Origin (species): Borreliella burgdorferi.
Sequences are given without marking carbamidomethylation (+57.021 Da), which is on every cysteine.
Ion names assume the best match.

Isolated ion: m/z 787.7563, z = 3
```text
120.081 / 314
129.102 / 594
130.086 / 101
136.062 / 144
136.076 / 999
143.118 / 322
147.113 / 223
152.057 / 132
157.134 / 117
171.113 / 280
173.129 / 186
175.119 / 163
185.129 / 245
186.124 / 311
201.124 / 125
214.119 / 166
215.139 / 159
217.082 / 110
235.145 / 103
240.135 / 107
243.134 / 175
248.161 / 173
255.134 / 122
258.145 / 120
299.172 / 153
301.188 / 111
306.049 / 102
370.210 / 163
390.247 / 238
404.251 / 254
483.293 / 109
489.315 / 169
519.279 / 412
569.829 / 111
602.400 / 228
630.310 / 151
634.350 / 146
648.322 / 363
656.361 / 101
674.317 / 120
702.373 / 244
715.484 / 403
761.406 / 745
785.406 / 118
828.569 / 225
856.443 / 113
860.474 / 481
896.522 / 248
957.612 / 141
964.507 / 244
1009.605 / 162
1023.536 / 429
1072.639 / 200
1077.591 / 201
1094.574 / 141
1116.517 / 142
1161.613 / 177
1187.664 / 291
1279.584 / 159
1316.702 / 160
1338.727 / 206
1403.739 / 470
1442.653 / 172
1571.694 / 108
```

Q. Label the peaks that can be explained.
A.
  147.11 y1 +K
  248.16 y2 +T
  404.25 y4 +GV
  519.28 y5 +N[Deamidated]
  648.32 y6 +E
  761.41 y7 +I
  860.47 y8 +V
  1023.54 y9 +Y
  1094.57 y10 +A
  185.13 b2 +IA
  299.17 b3 +N
  370.21 b4 +A
  483.29 b5 +I
  896.52 b9
  1009.61 b10 +L
  569.83 b11 2+ +E
  634.35 b12 2+ +E
  1338.73 b13 +A
  129.10 y1-H2O
  130.09 y1-NH3
  630.31 y6-H2O
  157.13 a2
  143.12 int. GI-CO
  171.11 int. GI
  173.13 int. VT-CO
  201.12 int. VT
  215.14 int. LE-CO
  240.14 int. GVT-H2O
  243.13 int. LE
  258.15 int. GVT
  136.08 imm. Y

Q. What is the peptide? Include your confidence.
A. IANAIKDGILEEAYVIEN[Deamidated]GVTK
ID confidence: confident

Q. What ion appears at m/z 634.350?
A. What appears at m/z 634.350 is b12 2+, namely the first 12 residues (IANAIKDGILEE), charge 2+.

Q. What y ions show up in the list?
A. y1, y2, y4, y5, y6, y7, y8, y9 and y10.

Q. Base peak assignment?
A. m/z 136.076 is imm. Y: the immonium ion of tyrosine.